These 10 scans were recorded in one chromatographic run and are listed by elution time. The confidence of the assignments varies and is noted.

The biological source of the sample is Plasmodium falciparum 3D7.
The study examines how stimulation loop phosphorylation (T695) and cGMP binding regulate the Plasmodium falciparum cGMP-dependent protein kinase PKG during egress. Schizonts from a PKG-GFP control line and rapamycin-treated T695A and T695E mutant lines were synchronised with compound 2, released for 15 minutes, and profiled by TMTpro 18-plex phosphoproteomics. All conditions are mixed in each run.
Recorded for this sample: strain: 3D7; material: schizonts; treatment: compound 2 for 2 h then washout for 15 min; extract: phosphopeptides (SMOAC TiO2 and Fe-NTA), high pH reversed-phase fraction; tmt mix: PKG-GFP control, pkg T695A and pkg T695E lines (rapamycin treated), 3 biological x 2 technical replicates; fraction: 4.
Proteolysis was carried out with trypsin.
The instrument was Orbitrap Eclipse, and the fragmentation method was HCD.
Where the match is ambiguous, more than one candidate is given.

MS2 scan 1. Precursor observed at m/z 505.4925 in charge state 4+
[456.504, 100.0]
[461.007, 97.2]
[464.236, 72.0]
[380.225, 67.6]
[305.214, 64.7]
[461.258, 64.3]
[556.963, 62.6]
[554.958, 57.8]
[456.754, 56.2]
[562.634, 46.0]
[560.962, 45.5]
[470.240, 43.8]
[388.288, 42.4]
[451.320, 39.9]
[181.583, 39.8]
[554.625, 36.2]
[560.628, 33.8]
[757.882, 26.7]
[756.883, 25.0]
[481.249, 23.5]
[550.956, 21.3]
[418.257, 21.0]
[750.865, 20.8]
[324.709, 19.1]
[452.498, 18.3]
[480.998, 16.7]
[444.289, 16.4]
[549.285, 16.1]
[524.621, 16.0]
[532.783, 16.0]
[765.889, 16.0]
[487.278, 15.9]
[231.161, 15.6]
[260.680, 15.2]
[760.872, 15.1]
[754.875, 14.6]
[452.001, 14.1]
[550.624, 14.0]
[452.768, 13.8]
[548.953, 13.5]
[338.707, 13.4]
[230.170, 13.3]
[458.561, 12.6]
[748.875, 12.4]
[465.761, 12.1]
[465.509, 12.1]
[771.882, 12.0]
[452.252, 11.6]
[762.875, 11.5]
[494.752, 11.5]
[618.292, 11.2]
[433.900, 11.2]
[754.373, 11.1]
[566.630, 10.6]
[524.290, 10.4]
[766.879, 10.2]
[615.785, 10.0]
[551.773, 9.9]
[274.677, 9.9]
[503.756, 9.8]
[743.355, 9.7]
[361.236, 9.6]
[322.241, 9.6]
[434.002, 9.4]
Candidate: [+304.2071]-RSQT[+79.9663]C[+57.0215]S[+79.9663]NNRK[+304.2071]
Probability: 90%
Other possibilities: none
Modified residues: a TMTpro tag on the N-terminus, phosphorylation on T4, carbamidomethylation on C5, phosphorylation on S6 and a TMTpro tag on K10 | Calculated monoisotopic mass: 2017.9415 Da | Bonds covered: 6 of 9
What each peak is:
  451.32 y1
  361.24 y3++
  418.26 y4++
  231.16 b1++
  274.68 b2++
  338.71 b3++
  452.77 y5-H3PO4++
  532.78 y6-H3PO4++
  380.23 b4-H3PO4++
  481.00 parent-H3PO4++++
  305.21 cleaved tag
  481.25 parent-H3PO4++++ isotope

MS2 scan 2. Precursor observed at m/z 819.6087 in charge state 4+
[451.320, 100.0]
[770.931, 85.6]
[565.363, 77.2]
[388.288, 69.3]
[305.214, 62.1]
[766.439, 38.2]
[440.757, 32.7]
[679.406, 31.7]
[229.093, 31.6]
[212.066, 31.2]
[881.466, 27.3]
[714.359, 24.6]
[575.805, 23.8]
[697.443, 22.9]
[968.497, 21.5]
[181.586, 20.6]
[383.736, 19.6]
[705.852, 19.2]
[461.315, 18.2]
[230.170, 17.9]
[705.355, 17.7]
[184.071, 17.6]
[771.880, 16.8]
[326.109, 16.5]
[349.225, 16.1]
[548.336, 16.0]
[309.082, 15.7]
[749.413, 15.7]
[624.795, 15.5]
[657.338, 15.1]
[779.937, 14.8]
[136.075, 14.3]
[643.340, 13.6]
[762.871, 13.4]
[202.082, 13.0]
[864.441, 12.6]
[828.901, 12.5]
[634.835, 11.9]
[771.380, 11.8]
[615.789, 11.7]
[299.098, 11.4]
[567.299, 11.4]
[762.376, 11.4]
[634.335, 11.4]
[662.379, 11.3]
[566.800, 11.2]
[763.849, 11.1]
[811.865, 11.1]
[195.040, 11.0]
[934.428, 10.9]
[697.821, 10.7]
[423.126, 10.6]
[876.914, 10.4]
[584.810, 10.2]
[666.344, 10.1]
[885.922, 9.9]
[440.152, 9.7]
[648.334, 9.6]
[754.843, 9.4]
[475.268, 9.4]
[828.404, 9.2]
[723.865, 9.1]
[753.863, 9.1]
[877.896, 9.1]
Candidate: [+304.2071]-RVHS[+79.9663]NSS[+79.9663]NYNNNNNNNSDSNNK[+304.2071]
Probability: 40%
Other possibilities: [+304.2071]-RVHS[+79.9663]NS[+79.9663]SNYNNNNNNNSDSNNK[+304.2071] [35%]; [+304.2071]-RVHS[+79.9663]NSSNY[+79.9663]NNNNNNNSDSNNK[+304.2071] [15%]; [+304.2071]-RVHS[+79.9663]NSSNYNNNNNNNS[+79.9663]DSNNK[+304.2071] [5%]
The doubt is over which residue is modified.
What each peak is (top candidate):
  451.32 y1
  565.36 y2
  679.41 y3
  766.44 y4
  881.47 y5
  968.50 y6
  461.32 b1
  697.44 b3
  349.23 b3++
  864.44 b4
  548.34 y2-NH3
  662.38 y3-NH3
  749.41 y4-NH3
  383.74 b4-H3PO4++
  440.76 b5-H3PO4++
  624.80 b8-H3PO4++
  136.08 Imm-Y
  305.21 cleaved tag

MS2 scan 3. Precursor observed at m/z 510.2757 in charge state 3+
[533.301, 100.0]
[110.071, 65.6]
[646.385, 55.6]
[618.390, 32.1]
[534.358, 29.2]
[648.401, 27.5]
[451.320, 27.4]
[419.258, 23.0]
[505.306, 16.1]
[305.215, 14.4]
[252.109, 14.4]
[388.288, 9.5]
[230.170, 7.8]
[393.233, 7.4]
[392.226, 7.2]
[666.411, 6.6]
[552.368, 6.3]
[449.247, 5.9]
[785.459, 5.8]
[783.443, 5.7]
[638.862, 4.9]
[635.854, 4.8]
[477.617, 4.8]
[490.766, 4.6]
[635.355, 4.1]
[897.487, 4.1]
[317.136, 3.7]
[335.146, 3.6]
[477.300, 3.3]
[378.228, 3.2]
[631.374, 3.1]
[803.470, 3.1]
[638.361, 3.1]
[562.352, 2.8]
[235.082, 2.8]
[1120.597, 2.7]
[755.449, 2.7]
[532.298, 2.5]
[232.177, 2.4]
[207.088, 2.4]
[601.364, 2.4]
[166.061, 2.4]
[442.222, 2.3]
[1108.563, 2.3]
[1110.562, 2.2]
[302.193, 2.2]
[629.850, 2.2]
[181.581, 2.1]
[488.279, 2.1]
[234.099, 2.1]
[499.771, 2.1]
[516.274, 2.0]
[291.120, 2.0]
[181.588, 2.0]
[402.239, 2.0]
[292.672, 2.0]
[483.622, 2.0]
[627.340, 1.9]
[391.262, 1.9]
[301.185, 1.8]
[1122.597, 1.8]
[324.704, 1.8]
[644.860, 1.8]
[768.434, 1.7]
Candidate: [+304.2071]-NNIHNT[+79.9663]K[+304.2071]
Probability: 99%
Other possibilities: none
Modified residues: a TMTpro tag on the N-terminus, phosphorylation on T6 and a TMTpro tag on K7 | Calculated monoisotopic mass: 1527.8056 Da | Bonds covered: 6 of 6
What each peak is:
  451.32 y1
  442.22 y4++
  1110.56 y6
  419.26 b1
  533.30 b2
  646.39 b3
  783.44 b4
  392.23 b4++
  897.49 b5
  449.25 b5++
  534.36 y2-H3PO4
  648.40 y3-H3PO4
  324.70 y3-H3PO4++
  785.46 y4-H3PO4
  393.23 y4-H3PO4++
  516.27 b2-NH3
  490.77 b6-H3PO4++
  391.26 a1
  505.31 a2
  618.39 a3
  755.45 a4
  477.62 parent-H3PO4+++
  252.11 HN internal
  110.07 Imm-H
  305.22 cleaved tag

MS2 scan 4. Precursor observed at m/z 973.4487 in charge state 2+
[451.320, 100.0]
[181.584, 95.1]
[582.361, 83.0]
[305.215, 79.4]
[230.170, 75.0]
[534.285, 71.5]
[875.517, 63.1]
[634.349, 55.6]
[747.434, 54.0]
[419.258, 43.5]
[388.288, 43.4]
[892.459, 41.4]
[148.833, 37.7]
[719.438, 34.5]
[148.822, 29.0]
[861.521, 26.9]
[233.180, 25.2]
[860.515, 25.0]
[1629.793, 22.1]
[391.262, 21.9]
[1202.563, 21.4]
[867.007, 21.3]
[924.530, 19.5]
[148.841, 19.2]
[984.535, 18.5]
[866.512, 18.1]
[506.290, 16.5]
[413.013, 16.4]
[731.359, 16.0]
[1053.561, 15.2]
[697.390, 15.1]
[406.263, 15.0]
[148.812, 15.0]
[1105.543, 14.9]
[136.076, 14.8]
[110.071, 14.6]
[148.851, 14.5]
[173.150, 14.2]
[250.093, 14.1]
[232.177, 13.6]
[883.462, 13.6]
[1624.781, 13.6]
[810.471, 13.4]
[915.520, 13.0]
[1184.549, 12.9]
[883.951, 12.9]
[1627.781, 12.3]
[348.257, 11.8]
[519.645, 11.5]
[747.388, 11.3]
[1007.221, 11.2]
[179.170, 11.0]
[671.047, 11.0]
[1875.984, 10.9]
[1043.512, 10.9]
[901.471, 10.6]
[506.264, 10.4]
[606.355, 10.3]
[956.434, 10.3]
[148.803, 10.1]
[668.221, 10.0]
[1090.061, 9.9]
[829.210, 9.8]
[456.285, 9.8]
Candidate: [+304.2071]-NDM[+15.9949]NS[+79.9663]SSLDMK[+304.2071]
Probability: 95%
Other possibilities: none
Modified residues: a TMTpro tag on the N-terminus, oxidation on M3, phosphorylation on S5 and a TMTpro tag on K11 | Calculated monoisotopic mass: 1944.8819 Da | Bonds covered: 7 of 10
What each peak is:
  451.32 y1
  582.36 y2
  697.39 y3
  810.47 y4
  984.54 y6
  419.26 b1
  534.29 b2
  1053.56 y7-H3PO4
  391.26 a1
  506.29 a2
  305.22 cleaved tag

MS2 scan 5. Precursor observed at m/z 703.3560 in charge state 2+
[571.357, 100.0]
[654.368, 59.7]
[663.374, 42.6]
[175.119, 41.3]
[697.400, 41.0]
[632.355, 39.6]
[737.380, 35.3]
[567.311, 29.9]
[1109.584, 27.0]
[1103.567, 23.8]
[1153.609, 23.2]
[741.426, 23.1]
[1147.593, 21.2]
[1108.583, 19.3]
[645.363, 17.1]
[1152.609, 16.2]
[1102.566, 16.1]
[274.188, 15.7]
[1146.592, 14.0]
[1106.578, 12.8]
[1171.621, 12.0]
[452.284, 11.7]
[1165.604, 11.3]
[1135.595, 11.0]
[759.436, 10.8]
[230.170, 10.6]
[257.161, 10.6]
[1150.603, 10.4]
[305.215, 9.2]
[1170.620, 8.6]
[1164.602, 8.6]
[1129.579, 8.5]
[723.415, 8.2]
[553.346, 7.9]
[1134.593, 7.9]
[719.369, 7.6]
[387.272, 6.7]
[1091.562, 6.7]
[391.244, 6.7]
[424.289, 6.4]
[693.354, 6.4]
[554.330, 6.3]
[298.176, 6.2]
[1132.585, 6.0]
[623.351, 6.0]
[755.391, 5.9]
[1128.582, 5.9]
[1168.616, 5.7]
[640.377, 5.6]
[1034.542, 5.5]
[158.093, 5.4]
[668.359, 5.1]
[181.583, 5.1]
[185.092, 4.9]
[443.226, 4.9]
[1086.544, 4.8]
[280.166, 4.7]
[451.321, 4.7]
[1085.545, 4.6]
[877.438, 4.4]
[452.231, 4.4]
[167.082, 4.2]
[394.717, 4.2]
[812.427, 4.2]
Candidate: [+304.2071]-FDTS[+79.9663]PSIVR
Probability: 98%
Other possibilities: none
Modified residues: a TMTpro tag on the N-terminus and phosphorylation on S4 | Calculated monoisotopic mass: 1404.6975 Da | Bonds covered: 7 of 8
What each peak is:
  175.12 y1
  274.19 y2
  387.27 y3
  571.36 y5
  452.28 b1
  567.31 b2
  668.36 b3
  158.09 y1-NH3
  257.16 y2-NH3
  553.35 y5-H2O
  554.33 y5-NH3
  640.38 y6-H3PO4
  741.43 y7-H3PO4
  737.38 b4-H3PO4
  1034.54 b7-H3PO4
  424.29 a1
  654.37 parent-H3PO4++
  167.08 PS-H2O internal
  185.09 PS internal
  280.17 PSI-H2O internal
  298.18 PSI internal
  305.22 cleaved tag

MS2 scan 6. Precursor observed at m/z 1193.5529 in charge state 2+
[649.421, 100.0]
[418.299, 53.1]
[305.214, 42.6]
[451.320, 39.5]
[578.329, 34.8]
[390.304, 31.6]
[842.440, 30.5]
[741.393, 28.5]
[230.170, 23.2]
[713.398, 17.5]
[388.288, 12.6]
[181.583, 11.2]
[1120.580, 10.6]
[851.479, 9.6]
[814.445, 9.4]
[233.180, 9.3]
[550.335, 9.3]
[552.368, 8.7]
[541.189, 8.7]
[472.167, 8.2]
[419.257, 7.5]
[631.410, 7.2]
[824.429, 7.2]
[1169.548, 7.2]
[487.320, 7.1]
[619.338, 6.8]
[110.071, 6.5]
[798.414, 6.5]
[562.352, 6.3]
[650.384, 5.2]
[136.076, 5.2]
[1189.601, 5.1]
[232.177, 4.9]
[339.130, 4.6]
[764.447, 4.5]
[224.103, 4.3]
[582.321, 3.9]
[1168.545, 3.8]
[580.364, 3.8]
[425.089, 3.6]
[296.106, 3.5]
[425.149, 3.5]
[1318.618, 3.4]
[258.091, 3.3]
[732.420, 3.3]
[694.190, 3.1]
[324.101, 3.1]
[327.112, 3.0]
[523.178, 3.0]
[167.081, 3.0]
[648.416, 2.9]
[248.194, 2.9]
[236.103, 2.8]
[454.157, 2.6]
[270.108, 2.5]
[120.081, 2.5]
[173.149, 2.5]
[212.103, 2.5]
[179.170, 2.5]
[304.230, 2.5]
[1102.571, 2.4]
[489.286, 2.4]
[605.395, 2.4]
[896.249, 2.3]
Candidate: [+304.2071]-IC[+57.0215]YTPC[+57.0215]S[+79.9663]PGDSDPTK[+304.2071]
Probability: 99%
Other possibilities: none
Modified residues: a TMTpro tag on the N-terminus, carbamidomethylation on C2, carbamidomethylation on C6, phosphorylation on S7 and a TMTpro tag on K15 | Calculated monoisotopic mass: 2385.0879 Da | Bonds covered: 10 of 14
What each peak is:
  451.32 y1
  552.37 y2
  649.42 y3
  764.45 y4
  851.48 y5
  1120.58 y8
  418.30 b1
  578.33 b2
  741.39 b3
  842.44 b4
  631.41 y3-H2O
  1102.57 y8-H2O
  1189.60 y9-H3PO4
  824.43 b4-H2O
  1168.55 b7-H3PO4
  390.30 a1
  550.34 a2
  713.40 a3
  814.45 a4
  258.09 PC[+57.0215] internal
  270.11 PGD internal
  296.11 C[+57.0215]Y-CO internal
  324.10 C[+57.0215]Y internal
  425.09 PC[+57.0215]S[+79.9663] internal
  425.15 C[+57.0215]YT internal
  472.17 PGDSD internal
  694.19 PC[+57.0215]S[+79.9663]PGD internal
  136.08 Imm-Y
  305.21 cleaved tag

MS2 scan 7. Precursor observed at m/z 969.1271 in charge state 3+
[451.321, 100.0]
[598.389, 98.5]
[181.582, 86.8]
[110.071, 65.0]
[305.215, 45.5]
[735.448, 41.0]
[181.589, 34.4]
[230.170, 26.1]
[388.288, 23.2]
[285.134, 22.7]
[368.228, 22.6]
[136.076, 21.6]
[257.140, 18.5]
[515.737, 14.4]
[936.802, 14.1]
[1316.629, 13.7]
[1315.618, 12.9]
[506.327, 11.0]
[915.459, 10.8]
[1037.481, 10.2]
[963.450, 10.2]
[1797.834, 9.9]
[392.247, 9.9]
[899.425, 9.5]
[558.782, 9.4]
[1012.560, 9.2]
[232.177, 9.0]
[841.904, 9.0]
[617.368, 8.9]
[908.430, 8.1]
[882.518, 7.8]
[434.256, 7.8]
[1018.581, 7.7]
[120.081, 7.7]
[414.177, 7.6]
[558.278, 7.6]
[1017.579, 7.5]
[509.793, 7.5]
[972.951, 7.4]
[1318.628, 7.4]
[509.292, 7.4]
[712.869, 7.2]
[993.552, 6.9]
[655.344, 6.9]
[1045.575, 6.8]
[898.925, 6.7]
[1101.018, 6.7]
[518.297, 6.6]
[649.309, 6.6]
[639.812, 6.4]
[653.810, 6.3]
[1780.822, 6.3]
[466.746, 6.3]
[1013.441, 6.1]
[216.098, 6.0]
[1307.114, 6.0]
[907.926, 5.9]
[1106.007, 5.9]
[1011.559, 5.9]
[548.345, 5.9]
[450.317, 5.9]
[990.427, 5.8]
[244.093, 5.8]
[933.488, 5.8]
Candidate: [+304.2071]-SRS[+79.9663]SNNIYTNEEDEFHFK[+304.2071]
Probability: 70%
Other possibilities: [+304.2071]-SRSS[+79.9663]NNIYTNEEDEFHFK[+304.2071] [25%]
The doubt is over which residue is modified.
What each peak is (top candidate):
  451.32 y1
  598.39 y2
  735.45 y3
  368.23 y3++
  882.52 y4
  1011.56 y5
  392.25 b1
  548.35 b2
  515.74 b6++
  653.81 b8++
  993.55 y5-H2O
  617.37 b3-H3PO4
  1013.44 b6-NH3
  466.75 b6-H3PO4++
  1045.58 b7-H3PO4
  655.34 b9-H3PO4++
  898.93 b13-H3PO4++
  963.45 parent-NH3+++
  216.10 TN internal
  244.09 NE internal
  257.14 FH-CO internal
  285.13 FH internal
  414.18 EFH internal
  110.07 Imm-H
  120.08 Imm-F
  136.08 Imm-Y
  305.22 cleaved tag
  899.43 b13-H3PO4++ isotope

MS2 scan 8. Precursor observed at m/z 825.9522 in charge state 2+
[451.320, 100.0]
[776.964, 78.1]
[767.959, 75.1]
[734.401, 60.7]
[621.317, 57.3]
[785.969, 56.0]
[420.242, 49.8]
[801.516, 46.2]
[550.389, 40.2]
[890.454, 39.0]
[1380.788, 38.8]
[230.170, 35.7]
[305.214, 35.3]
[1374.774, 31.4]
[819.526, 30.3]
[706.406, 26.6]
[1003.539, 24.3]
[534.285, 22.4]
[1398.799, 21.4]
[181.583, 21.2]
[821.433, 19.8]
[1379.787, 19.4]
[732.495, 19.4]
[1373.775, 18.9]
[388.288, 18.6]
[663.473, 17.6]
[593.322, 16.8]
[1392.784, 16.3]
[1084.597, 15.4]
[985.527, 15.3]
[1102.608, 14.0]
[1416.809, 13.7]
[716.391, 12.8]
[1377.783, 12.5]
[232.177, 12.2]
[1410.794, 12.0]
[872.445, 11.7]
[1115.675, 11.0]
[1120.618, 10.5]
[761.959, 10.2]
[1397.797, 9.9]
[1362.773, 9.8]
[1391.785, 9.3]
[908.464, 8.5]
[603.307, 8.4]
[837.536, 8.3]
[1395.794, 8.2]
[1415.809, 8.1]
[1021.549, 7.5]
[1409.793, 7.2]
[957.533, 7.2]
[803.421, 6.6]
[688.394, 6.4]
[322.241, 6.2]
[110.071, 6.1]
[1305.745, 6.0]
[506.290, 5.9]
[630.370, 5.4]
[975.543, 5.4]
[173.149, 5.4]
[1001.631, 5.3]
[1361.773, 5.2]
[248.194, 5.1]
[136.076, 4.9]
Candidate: [+304.2071]-DNSISS[+79.9663]IVK[+304.2071]
Probability: 99%
Other possibilities: none
Modified residues: a TMTpro tag on the N-terminus, phosphorylation on S6 and a TMTpro tag on K9 | Calculated monoisotopic mass: 1649.8886 Da | Bonds covered: 8 of 8
What each peak is:
  451.32 y1
  550.39 y2
  663.47 y3
  420.24 b1
  534.29 b2
  621.32 b3
  734.40 b4
  821.43 b5
  732.50 y4-H3PO4
  819.53 y5-H3PO4
  603.31 b3-H2O
  716.39 b4-H2O
  803.42 b5-H2O
  890.45 b6-H3PO4
  1003.54 b7-H3PO4
  1102.61 b8-H3PO4
  506.29 a2
  593.32 a3
  706.41 a4
  776.96 parent-H3PO4++
  305.21 cleaved tag

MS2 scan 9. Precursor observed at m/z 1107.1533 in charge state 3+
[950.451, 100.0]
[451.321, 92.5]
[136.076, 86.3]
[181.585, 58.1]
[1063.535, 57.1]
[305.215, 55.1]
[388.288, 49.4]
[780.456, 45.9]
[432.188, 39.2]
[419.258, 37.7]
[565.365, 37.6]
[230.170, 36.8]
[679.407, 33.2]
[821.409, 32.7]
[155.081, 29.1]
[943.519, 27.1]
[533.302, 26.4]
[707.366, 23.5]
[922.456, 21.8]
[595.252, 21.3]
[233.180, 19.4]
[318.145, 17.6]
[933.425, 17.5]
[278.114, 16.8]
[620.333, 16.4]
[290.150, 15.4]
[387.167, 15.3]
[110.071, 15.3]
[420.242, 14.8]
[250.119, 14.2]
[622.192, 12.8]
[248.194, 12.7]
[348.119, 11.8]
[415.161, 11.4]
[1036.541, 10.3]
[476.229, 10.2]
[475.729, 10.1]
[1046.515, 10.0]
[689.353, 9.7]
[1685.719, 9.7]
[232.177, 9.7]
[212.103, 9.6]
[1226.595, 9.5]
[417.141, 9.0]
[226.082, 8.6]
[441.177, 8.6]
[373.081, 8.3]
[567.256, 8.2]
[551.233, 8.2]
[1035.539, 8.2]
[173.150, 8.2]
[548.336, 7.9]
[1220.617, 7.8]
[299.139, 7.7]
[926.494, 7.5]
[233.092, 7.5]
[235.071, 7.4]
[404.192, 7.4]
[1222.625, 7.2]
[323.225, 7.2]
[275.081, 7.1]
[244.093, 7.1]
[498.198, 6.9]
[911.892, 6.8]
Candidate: [+304.2071]-NNSSNEIYS[+79.9663]DC[+57.0215]NPGYNYYTNNK[+304.2071]
Probability: 75%
Other possibilities: [+304.2071]-NNSSNEIYSDC[+57.0215]NPGY[+79.9663]NYYTNNK[+304.2071] [20%]
The doubt is over which residue is modified.
What each peak is (top candidate):
  451.32 y1
  565.37 y2
  679.41 y3
  780.46 y4
  943.52 y5
  1220.62 y7
  419.26 b1
  533.30 b2
  620.33 b3
  707.37 b4
  821.41 b5
  950.45 b6
  1063.54 b7
  1226.60 b8
  548.34 y2-NH3
  926.49 y5-NH3
  689.35 b4-H2O
  933.43 b6-NH3
  1046.52 b7-NH3
  922.46 a6
  1035.54 a7
  155.08 PG internal
  212.10 NP internal
  226.08 NE-H2O internal
  244.09 NE internal
  250.12 YN-CO internal
  275.08 C[+57.0215]N internal
  278.11 YN internal
  318.15 PGY internal
  432.19 NPGY internal
  441.18 YNY internal
  498.20 GYNY internal
  595.25 PGYNY internal
  136.08 Imm-Y
  305.22 cleaved tag
  1036.54 a7 isotope

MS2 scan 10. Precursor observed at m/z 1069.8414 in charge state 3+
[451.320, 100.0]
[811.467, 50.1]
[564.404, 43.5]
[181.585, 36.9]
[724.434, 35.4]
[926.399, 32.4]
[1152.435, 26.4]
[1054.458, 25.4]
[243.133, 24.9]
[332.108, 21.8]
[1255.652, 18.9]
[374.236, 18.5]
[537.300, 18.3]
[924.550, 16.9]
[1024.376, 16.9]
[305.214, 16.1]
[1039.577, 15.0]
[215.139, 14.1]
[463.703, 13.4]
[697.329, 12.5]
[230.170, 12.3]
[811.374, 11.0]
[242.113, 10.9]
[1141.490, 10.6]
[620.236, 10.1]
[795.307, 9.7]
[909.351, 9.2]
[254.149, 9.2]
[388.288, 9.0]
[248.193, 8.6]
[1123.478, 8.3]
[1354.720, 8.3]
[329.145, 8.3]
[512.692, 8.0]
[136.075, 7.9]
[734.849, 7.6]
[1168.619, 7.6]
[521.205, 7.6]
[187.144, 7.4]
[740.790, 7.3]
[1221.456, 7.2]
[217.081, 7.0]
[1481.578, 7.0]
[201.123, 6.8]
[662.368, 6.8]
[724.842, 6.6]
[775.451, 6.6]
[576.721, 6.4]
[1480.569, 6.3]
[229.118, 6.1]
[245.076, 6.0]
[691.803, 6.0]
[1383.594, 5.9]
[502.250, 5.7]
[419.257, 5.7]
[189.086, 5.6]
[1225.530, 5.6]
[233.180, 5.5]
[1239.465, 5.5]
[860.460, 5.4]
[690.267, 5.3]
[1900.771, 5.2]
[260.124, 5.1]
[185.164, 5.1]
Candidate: [+304.2071]-S[+79.9663]YC[+57.0215]NDQSTGTLEIVSEDLSC[+57.0215]LK[+304.2071]
Probability: 99%
Other possibilities: none
Modified residues: a TMTpro tag on the N-terminus, phosphorylation on S1, carbamidomethylation on C3, carbamidomethylation on C20 and a TMTpro tag on K22 | Calculated monoisotopic mass: 3206.5010 Da | Bonds covered: 14 of 21
What each peak is:
  451.32 y1
  564.40 y2
  724.43 y3
  811.47 y4
  924.55 y5
  1039.58 y6
  1168.62 y7
  1255.65 y8
  1354.72 y9
  795.31 b3
  909.35 b4
  1024.38 b5
  1152.44 b6
  1239.47 b7
  537.30 b2-H3PO4
  697.33 b3-H3PO4
  811.37 b4-H3PO4
  926.40 b5-H3PO4
  1054.46 b6-H3PO4
  1141.49 b7-H3PO4
  1221.46 b7-H2O
  1480.57 b10-H2O
  187.14 TL-CO internal
  189.09 ST internal
  201.12 LS internal
  215.14 TL internal
  217.08 SE internal
  229.12 DL internal
  242.11 TGT-H2O internal
  243.13 LE internal
  245.08 ED internal
  260.12 TGT internal
  332.11 SED internal
  136.08 Imm-Y
  305.21 cleaved tag
  1481.58 b10-H2O isotope